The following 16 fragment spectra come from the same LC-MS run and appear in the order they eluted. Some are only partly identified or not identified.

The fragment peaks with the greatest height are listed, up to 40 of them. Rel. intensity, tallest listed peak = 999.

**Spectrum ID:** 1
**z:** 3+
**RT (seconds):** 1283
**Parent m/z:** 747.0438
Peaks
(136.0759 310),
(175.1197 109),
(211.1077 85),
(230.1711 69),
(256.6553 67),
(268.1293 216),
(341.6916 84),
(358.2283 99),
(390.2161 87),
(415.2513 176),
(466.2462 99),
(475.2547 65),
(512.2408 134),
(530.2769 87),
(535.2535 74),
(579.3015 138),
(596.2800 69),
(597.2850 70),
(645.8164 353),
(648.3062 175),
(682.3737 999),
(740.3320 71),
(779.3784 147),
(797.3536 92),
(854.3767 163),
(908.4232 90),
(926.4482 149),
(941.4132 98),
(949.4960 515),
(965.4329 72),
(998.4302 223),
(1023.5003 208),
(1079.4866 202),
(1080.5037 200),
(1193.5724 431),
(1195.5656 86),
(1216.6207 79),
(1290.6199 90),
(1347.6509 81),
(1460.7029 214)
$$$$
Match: (+229.16)-QGPP(+15.99)GPP(+15.99)GPP(+15.99)GPP(+15.99)SFP(+15.99)GPHR - favoured, 70%; or something unlisted - outside chance, 30%
Measured neutral mass: 2238.110 Da
Identified fragments: 175.1197 -> y1 | 211.1077 -> int. PP(+15.99) | 230.1711 -> cleaved tag | 268.1293 -> int. GPP(+15.99) | 358.2283 -> b1 | 415.2513 -> b2 | 466.2462 -> y4 | 535.2535 -> int. PP(+15.99)GPP(+15.99)G | 579.3015 -> y5 | 597.2850 -> y11^2+ | 645.8164 -> y12^2+ | 682.3737 -> b5 | 779.3784 -> y15^2+ | 926.4482 -> y8 | 949.4960 -> b8 | 1023.5003 -> y9 | 1193.5724 -> y11 | 1216.6207 -> b11 | 1290.6199 -> y12 | 1347.6509 -> y13 | 1460.7029 -> y14

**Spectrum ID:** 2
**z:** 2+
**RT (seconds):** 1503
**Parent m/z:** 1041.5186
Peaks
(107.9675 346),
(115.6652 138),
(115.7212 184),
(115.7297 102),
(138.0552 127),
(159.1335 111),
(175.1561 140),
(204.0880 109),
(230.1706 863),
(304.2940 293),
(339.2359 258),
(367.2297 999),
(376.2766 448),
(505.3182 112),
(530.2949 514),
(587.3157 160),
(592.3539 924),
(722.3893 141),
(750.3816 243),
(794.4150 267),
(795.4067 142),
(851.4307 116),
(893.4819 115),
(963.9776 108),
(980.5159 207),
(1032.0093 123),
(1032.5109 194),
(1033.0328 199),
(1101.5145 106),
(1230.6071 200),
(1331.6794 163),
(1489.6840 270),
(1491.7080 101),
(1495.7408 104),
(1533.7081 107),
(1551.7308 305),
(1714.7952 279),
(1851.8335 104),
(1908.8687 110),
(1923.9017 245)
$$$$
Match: (+229.16)-HYGYTSYSVSDSEK(+229.16) with an M+1 precursor - secure, 99%
Chemical formula: C87[13C]8H139N19[15N]2O31 | Share of listed intensity explained: 71% | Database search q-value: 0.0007 | Measured neutral mass: 2081.023 Da (M+1 peak)
Identified fragments: 230.1706 -> cleaved tag | 339.2359 -> a1 | 367.2297 -> b1 | 376.2766 -> y1 | 505.3182 -> y2 | 530.2949 -> b2 | 587.3157 -> b3 | 592.3539 -> y3 | 722.3893 -> a4 | 750.3816 -> b4 | 794.4150 -> y5 | 851.4307 -> b5 | 893.4819 -> y6 | 980.5159 -> y7 | 1032.0093 -> p-H2O^2+ | 1032.5109 -> p-NH3^2+ | 1101.5145 -> b7 | 1230.6071 -> y9 | 1489.6840 -> b11 | 1533.7081 -> y12-H2O | 1551.7308 -> y12 | 1714.7952 -> y13

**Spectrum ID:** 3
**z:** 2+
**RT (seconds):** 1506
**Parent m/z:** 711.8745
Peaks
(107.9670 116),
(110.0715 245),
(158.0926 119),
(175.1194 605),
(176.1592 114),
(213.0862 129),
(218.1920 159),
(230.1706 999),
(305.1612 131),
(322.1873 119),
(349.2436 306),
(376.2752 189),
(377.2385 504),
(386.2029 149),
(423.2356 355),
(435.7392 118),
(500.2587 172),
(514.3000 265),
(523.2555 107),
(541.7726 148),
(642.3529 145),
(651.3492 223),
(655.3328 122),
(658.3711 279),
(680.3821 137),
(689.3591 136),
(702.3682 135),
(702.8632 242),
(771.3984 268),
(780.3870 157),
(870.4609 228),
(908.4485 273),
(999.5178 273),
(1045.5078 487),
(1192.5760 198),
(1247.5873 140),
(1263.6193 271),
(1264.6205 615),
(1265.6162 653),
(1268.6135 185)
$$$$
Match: (+229.16)-FHQEVETFR with an M+1 precursor - secure, 99%
Chemical formula: C62[13C]4H97N16[15N]O18 | Share of listed intensity explained: 66% | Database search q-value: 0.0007 | Measured neutral mass: 1421.734 Da (M+1 peak)
Identified fragments: 110.0715 -> imm. H | 158.0926 -> y1-NH3 | 175.1194 -> y1 | 230.1706 -> cleaved tag | 305.1612 -> y2-NH3 | 322.1873 -> y2 | 349.2436 -> a1 | 377.2385 -> b1 | 386.2029 -> b4^2+ | 423.2356 -> y3 | 435.7392 -> b5^2+ | 500.2587 -> b6^2+ | 514.3000 -> b2 | 523.2555 -> y8^2+ | 541.7726 -> b7-H2O^2+ | 642.3529 -> b3 | 651.3492 -> y5 | 702.3682 -> p-H2O^2+ | 702.8632 -> p-NH3^2+ | 771.3984 -> b4 | 780.3870 -> y6 | 870.4609 -> b5 | 908.4485 -> y7 | 999.5178 -> b6 | 1045.5078 -> y8

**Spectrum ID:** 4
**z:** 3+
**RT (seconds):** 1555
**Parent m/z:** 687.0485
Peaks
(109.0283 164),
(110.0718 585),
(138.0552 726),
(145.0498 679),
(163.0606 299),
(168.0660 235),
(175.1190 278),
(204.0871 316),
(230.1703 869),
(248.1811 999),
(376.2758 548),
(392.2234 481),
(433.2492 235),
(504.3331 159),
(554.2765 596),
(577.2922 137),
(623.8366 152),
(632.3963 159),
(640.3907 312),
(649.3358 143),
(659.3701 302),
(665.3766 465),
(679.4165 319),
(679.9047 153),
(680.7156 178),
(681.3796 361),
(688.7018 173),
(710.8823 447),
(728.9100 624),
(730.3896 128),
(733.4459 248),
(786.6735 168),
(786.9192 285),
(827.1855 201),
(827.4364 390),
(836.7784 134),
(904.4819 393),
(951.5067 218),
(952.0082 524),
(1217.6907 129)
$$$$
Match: (+229.16)-M(+15.99)TVPQPRPPHWVVNR - outside chance, 20%; or (+229.16)-VQQVEEM(+15.99)VHTQQK(+229.16) with an M+1 precursor - outside chance, 15%; or something unlisted - favoured, 65%
The evidence is split between these peptides.
Measured neutral mass: 2058.124 Da
Identified fragments, assuming the first: 110.0718 -> imm. H | 175.1190 -> y1 | 230.1703 -> cleaved tag | 681.3796 -> p-NH3^3+ | 786.9192 -> b11^2+ | 827.4364 -> b12-H2O^2+

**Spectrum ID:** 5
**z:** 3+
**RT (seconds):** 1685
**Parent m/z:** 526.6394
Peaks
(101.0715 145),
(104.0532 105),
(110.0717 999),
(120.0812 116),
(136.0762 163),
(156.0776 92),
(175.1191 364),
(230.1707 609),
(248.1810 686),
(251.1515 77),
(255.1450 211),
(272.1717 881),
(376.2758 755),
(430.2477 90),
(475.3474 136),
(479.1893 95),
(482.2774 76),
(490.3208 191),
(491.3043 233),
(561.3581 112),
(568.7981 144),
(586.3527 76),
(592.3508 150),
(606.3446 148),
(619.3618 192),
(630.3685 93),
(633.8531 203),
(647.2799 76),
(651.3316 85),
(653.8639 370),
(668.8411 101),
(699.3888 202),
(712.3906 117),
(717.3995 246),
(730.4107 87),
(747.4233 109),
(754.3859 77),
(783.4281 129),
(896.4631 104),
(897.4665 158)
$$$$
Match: (+229.16)-AEISSIQENK(+229.16) with an M+1 precursor - secure, 99%
Chemical formula: C62[13C]8H119N15[15N]2O23 | Share of listed intensity explained: 29% | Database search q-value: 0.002 | Measured neutral mass: 1576.896 Da (M+1 peak)
Identified fragments: 101.0715 -> imm. Q | 230.1707 -> cleaved tag | 376.2758 -> y1 | 430.2477 -> b2 | 490.3208 -> y2 | 619.3618 -> y3 | 630.3685 -> b4 | 699.3888 -> b5-H2O | 717.3995 -> b5 | 747.4233 -> y4

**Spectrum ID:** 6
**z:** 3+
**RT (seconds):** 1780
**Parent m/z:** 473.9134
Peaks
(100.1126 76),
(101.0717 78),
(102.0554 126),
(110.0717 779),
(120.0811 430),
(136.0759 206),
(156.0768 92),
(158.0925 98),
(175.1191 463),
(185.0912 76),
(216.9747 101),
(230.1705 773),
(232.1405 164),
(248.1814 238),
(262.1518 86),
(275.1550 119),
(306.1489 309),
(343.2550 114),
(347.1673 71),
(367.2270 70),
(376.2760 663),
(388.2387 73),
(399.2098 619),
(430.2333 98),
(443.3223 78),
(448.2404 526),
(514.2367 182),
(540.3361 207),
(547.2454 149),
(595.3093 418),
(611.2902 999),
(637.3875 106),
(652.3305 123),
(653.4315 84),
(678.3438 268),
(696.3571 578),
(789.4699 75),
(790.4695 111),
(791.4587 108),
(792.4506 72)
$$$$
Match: (+229.16)-W(+31.99)FTIPDHSR - probable, 90%
Chemical formula: C62[13C]4H95N16[15N]O18 | Share of listed intensity explained: 65% | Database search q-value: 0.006 | Measured neutral mass: 1418.718 Da
Identified fragments: 110.0717 -> imm. H | 120.0811 -> imm. F | 158.0925 -> y1-NH3 | 175.1191 -> y1 | 230.1705 -> cleaved tag | 262.1518 -> y2 | 306.1489 -> y5^2+ | 399.2098 -> y3 | 448.2404 -> b1 | 514.2367 -> y4 | 595.3093 -> b2 | 611.2902 -> y5 | 678.3438 -> b3-H2O | 696.3571 -> b3

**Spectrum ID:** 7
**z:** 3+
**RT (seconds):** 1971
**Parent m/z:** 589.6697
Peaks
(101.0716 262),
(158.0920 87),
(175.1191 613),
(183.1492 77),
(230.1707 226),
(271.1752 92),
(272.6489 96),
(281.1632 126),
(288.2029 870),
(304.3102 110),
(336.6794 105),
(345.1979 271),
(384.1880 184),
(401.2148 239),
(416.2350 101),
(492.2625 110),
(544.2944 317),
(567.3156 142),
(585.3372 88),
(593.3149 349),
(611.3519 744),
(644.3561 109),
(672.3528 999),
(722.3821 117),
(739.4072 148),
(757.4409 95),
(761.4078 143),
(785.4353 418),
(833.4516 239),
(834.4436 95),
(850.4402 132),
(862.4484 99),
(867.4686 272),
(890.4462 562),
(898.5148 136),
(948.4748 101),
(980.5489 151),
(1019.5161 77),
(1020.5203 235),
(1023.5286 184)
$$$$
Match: (+229.16)-EGQQILQQPLPER with an M+2 precursor - secure, 99%
Chemical formula: C74[13C]4H130N21[15N]O24 | Share of listed intensity explained: 56% | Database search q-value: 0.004 | Measured neutral mass: 1765.987 Da (M+2 peak)
Identified fragments: 101.0716 -> imm. Q | 158.0920 -> y1-NH3 | 175.1191 -> y1 | 230.1707 -> cleaved tag | 384.1880 -> y3-NH3 | 401.2148 -> y3 | 416.2350 -> b2 | 544.2944 -> b3 | 611.3519 -> y5 | 644.3561 -> a4 | 672.3528 -> b4 | 722.3821 -> y6-NH3 | 739.4072 -> y6 | 757.4409 -> a5 | 785.4353 -> b5 | 850.4402 -> y7-NH3 | 867.4686 -> y7 | 898.5148 -> b6 | 980.5489 -> y8

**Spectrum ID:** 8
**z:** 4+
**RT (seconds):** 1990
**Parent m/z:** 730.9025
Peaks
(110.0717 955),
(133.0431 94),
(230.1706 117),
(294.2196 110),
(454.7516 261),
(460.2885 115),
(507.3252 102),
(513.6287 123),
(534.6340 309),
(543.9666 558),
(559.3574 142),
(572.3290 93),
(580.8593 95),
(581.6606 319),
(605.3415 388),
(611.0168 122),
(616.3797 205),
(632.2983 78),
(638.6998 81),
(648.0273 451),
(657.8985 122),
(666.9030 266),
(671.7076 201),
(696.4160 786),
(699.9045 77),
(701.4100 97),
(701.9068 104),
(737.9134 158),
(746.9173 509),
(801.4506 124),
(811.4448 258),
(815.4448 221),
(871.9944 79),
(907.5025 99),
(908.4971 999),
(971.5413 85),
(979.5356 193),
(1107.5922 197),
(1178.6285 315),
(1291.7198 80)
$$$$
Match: (+229.16)-K(+229.16)PVTEFATC(+57.02)HLAQAPN(+0.98)HVVVSR - secure, 99%
Chemical formula: C124[13C]8H212N34[15N]2O36S | Share of listed intensity explained: 88% | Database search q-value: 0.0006 | Measured neutral mass: 2919.581 Da
Identified fragments: 110.0717 -> imm. H | 133.0431 -> imm. C(cam) | 230.1706 -> cleaved tag | 294.2196 -> b1^2+ | 454.7516 -> y8^2+ | 460.2885 -> y4 | 507.3252 -> b5^2+ | 543.9666 -> b10^3+ | 559.3574 -> y5 | 580.8593 -> b6^2+ | 581.6606 -> b11^3+ | 605.3415 -> b12^3+ | 616.3797 -> b7^2+ | 648.0273 -> b13^3+ | 657.8985 -> b8-H2O^2+ | 666.9030 -> b8^2+ | 671.7076 -> b14^3+ | 696.4160 -> y6 | 737.9134 -> b9-H2O^2+ | 746.9173 -> b9^2+ | 811.4448 -> y7 | 815.4448 -> b10^2+ | 871.9944 -> b11^2+ | 907.5025 -> b12^2+ | 908.4971 -> y8 | 971.5413 -> b13^2+ | 979.5356 -> y9 | 1107.5922 -> y10 | 1178.6285 -> y11 | 1291.7198 -> y12

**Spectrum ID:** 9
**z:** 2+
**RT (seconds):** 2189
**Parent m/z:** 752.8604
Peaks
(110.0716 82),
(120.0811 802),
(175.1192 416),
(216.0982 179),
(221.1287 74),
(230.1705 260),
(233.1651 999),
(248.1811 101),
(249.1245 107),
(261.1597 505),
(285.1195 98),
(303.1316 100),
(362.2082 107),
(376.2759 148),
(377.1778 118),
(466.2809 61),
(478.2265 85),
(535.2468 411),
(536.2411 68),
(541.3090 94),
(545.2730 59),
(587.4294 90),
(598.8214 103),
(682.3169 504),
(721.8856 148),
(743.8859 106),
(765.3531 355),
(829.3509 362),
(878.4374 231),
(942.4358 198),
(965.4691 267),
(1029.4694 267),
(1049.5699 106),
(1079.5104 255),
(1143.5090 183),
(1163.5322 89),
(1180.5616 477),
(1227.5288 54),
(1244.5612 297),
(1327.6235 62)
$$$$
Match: IFTNSLM(+15.99)FGTSDR - secure, 99%
Chemical formula: C65H101N17O22S | Share of listed intensity explained: 84% | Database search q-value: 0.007 | Measured neutral mass: 1503.706 Da
Identified fragments: 120.0811 -> imm. F | 175.1192 -> y1 | 216.0982 -> int. TN | 221.1287 -> int. FT-CO | 233.1651 -> a2 | 249.1245 -> int. FT | 261.1597 -> b2 | 285.1195 -> int. TNS-H2O | 303.1316 -> int. TNS | 362.2082 -> b3 | 377.1778 -> y3 | 478.2265 -> y4 | 535.2468 -> y5 | 545.2730 -> b5-H2O | 682.3169 -> y6 | 765.3531 -> y7-CH4SO | 829.3509 -> y7 | 878.4374 -> y8-CH4SO | 942.4358 -> y8 | 965.4691 -> y9-CH4SO | 1029.4694 -> y9 | 1079.5104 -> y10-CH4SO | 1143.5090 -> y10 | 1180.5616 -> y11-CH4SO | 1227.5288 -> y11-NH3 | 1244.5612 -> y11 | 1327.6235 -> y12-CH4SO

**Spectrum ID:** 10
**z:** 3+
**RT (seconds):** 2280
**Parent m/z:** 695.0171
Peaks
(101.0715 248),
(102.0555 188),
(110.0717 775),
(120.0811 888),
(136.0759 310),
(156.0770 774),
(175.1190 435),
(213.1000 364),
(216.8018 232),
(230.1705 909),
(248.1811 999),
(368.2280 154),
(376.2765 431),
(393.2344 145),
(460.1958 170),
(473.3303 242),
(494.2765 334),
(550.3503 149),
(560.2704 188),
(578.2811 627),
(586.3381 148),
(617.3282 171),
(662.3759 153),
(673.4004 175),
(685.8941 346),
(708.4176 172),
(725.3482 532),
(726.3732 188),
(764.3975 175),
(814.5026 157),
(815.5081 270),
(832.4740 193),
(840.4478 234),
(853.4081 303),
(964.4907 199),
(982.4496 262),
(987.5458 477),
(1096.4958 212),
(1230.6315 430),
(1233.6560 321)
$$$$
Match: (+229.16)-YSHFPDFSYSASSK(+229.16) with an M+2 precursor - uncertain, 50%; or something unlisted - uncertain, 50%
Measured neutral mass: 2082.029 Da (M+2 peak)
Identified fragments: 110.0717 -> imm. H | 120.0811 -> imm. F | 136.0759 -> imm. Y | 230.1705 -> cleaved tag | 376.2765 -> y1 | 393.2344 -> b1 | 550.3503 -> y3 | 617.3282 -> b3 | 708.4176 -> y5 | 764.3975 -> b4 | 853.4081 -> b13^2+

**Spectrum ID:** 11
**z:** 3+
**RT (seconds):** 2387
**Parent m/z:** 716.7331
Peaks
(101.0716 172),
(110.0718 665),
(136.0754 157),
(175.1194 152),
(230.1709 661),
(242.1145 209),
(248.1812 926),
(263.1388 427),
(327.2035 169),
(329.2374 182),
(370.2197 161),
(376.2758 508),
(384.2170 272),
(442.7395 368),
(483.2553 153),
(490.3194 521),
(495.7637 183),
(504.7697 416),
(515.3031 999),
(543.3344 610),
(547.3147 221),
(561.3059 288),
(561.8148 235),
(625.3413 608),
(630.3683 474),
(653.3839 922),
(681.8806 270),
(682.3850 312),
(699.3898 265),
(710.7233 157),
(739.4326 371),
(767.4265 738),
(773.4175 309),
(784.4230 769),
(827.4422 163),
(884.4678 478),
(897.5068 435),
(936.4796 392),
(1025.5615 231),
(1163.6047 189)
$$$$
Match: (+229.16)-VVDSHPSGLQLMYNK(+229.16) with an M+2 precursor - secure, 99%
Chemical formula: C90[13C]8H158N22[15N]2O27S | Share of listed intensity explained: 64% | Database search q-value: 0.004 | Measured neutral mass: 2147.177 Da (M+2 peak)
Identified fragments: 101.0716 -> imm. Q | 110.0718 -> imm. H | 136.0754 -> imm. Y | 230.1709 -> cleaved tag | 242.1145 -> int. PSG | 329.2374 -> b1 | 376.2758 -> y1 | 384.2170 -> b5^2+ | 483.2553 -> int. PSGLQ | 490.3194 -> y2 | 495.7637 -> b8-H2O^2+ | 504.7697 -> b8^2+ | 543.3344 -> b3 | 561.3059 -> b9^2+ | 625.3413 -> b10^2+ | 630.3683 -> b4 | 653.3839 -> y3 | 681.8806 -> b11^2+ | 682.3850 -> b11^2+ iso1 | 739.4326 -> a5 | 767.4265 -> b5 | 784.4230 -> y4 | 897.5068 -> y5 | 1025.5615 -> y6

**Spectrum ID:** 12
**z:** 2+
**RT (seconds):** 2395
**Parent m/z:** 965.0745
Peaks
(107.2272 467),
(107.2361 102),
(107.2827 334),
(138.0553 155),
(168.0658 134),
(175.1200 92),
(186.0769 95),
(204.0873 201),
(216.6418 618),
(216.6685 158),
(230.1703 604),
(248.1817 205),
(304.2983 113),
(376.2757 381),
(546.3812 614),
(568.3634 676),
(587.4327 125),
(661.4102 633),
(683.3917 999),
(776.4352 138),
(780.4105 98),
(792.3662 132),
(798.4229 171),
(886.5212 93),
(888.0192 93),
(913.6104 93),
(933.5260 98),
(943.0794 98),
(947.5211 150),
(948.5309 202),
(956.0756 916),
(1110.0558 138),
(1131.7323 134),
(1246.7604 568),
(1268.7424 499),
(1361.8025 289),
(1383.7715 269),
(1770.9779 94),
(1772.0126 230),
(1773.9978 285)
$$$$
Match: (+229.16)-K(+229.16)VINAFDDGLK(+229.16) and a sodium ion in place of a proton (+21.982 Da), position not fixed by the fragments - probable, 90%
Measured neutral mass: 1928.134 Da
Identified fragments: 230.1703 -> cleaved tag | 376.2757 -> y1 | 546.3812 -> y3 | 587.4327 -> b1 | 683.3917 -> y4 | 780.4105 -> y5-H2O | 798.4229 -> y5 | 913.6104 -> b4 | 956.0756 -> p-H2O^2+ | 1131.7323 -> b6 | 1246.7604 -> b7 | 1383.7715 -> b8

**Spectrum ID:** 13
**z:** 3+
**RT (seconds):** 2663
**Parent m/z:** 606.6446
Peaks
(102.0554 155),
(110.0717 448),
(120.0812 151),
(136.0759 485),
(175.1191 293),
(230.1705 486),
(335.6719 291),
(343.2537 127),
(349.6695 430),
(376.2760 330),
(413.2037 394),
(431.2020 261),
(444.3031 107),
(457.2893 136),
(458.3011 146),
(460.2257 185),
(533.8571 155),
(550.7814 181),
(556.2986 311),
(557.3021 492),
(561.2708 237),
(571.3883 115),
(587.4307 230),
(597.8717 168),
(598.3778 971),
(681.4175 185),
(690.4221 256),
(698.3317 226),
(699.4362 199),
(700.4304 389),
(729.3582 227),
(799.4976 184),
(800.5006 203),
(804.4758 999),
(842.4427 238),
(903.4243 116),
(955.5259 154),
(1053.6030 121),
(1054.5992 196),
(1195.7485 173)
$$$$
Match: (+229.16)-DDTHYLLYIYDR with an M+2 precursor - secure, 99%
Chemical formula: C81[13C]4H123N18[15N]O25 | Share of listed intensity explained: 33% | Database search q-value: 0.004 | Measured neutral mass: 1816.912 Da (M+2 peak)
Identified fragments: 110.0717 -> imm. H | 136.0759 -> imm. Y | 175.1191 -> y1 | 230.1705 -> cleaved tag | 349.6695 -> b4^2+ | 431.2020 -> b5^2+ | 460.2257 -> b2 | 561.2708 -> b3 | 698.3317 -> b4 | 729.3582 -> y5 | 842.4427 -> y6 | 955.5259 -> y7

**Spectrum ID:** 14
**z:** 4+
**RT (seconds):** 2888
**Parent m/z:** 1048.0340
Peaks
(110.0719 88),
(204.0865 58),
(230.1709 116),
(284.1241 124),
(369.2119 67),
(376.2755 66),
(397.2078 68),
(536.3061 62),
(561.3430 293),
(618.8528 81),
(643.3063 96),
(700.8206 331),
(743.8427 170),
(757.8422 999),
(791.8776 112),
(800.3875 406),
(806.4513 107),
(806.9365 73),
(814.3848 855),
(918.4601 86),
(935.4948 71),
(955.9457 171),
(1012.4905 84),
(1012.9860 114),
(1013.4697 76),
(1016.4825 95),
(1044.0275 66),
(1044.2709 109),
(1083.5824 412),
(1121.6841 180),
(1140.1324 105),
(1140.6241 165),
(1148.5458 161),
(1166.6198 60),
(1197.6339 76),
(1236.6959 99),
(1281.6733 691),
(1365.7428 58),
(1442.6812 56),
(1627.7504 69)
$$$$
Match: (+229.16)-SQC(+57.02)LAETEHDNIPADLPSIAADFVEDK(+229.16)EVC(+57.02)K(+229.16) - favoured, 75%; or something unlisted - outside chance, 25%
Measured neutral mass: 4188.107 Da
Identified fragments: 110.0719 -> imm. H | 230.1709 -> cleaved tag | 284.1241 -> int. PAD | 369.2119 -> int. PSIA | 376.2755 -> y1 | 397.2078 -> int. IPAD | 536.3061 -> y2 | 561.3430 -> y5^2+ | 618.8528 -> y6^2+ | 643.3063 -> b9^2+ | 700.8206 -> b10^2+ | 757.8422 -> b11^2+ | 806.4513 -> y9^2+ | 814.3848 -> b12^2+ | 918.4601 -> b6 | 955.9457 -> b15^2+ | 1012.4905 -> b16^2+ | 1012.9860 -> b16^2+ iso1 | 1083.5824 -> y15^2+ | 1121.6841 -> y5 | 1140.1324 -> y16^2+ | 1140.6241 -> y16^2+ iso1 | 1148.5458 -> b8 | 1197.6339 -> y17^2+ | 1236.6959 -> y6 | 1281.6733 -> y19^2+ | 1365.7428 -> y7 | 1627.7504 -> b12

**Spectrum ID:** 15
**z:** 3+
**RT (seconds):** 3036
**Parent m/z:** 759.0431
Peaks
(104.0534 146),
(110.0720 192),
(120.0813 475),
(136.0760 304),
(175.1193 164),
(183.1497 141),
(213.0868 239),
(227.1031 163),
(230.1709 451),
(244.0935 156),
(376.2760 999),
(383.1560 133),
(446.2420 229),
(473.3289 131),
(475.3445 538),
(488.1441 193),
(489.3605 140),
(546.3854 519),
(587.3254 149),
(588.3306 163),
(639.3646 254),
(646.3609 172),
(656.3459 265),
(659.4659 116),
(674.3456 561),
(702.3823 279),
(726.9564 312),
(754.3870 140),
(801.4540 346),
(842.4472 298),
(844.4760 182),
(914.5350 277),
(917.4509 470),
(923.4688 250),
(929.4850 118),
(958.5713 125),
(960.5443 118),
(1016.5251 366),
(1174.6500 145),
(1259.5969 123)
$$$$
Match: (+229.16)-DELSPASSGN(+0.98)AVYDFFIGR - probable, 90%
Chemical formula: C99[13C]4H152N23[15N]O34 | Share of listed intensity explained: 45% | Measured neutral mass: 2274.107 Da
Identified fragments: 120.0813 -> imm. F | 136.0760 -> imm. Y | 175.1193 -> y1 | 230.1709 -> cleaved tag | 244.0935 -> int. GN(+0.98)A | 446.2420 -> a2 | 587.3254 -> b3 | 639.3646 -> y5 | 646.3609 -> a4 | 656.3459 -> b4-H2O | 674.3456 -> b4 | 754.3870 -> y6 | 842.4472 -> b6 | 917.4509 -> y7 | 929.4850 -> b7 | 1016.5251 -> b8 | 1259.5969 -> b11

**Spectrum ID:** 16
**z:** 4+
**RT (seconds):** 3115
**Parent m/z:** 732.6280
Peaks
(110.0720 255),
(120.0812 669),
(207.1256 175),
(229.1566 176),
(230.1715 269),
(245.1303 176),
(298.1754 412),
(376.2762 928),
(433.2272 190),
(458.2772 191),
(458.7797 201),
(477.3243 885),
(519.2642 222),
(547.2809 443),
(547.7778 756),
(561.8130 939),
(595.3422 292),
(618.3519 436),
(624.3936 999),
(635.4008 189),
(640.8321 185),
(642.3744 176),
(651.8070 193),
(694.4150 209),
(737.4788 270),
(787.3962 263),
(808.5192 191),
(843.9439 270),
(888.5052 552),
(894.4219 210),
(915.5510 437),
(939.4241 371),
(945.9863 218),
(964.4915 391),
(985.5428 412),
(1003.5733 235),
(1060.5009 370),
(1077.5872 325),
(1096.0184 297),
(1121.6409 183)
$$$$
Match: (+229.16)-LHDVNNDGFLDEQELEALFTK(+229.16), carrying a sodium ion in place of a proton (+21.982 Da) at an undetermined site - probable, 90%
Measured neutral mass: 2926.483 Da
Identified fragments: 110.0720 -> imm. H | 120.0812 -> imm. F | 230.1715 -> cleaved tag | 298.1754 -> b3^2+ | 376.2762 -> y1 | 477.3243 -> y2 | 519.2642 -> b7^2+ | 547.7778 -> b8^2+ | 595.3422 -> b3 | 624.3936 -> y3 | 694.4150 -> b4 | 737.4788 -> y4 | 787.3962 -> y11^2+ | 808.5192 -> y5 | 843.9439 -> y12^2+ | 939.4241 -> b14^2+ | 945.9863 -> y14^2+ | 1060.5009 -> b16^2+ | 1096.0184 -> b17^2+

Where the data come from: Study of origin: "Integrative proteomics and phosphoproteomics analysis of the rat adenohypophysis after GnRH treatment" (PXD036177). Taxonomy: Rattus norvegicus. Sample details: material: adenohypophysis; multiplexed conditions: negative control and GnRH (gonadorelin) treated. The sample was digested using trypsin. For these measurements the instrument was Q Exactive HF and fragmentation was done by HCD.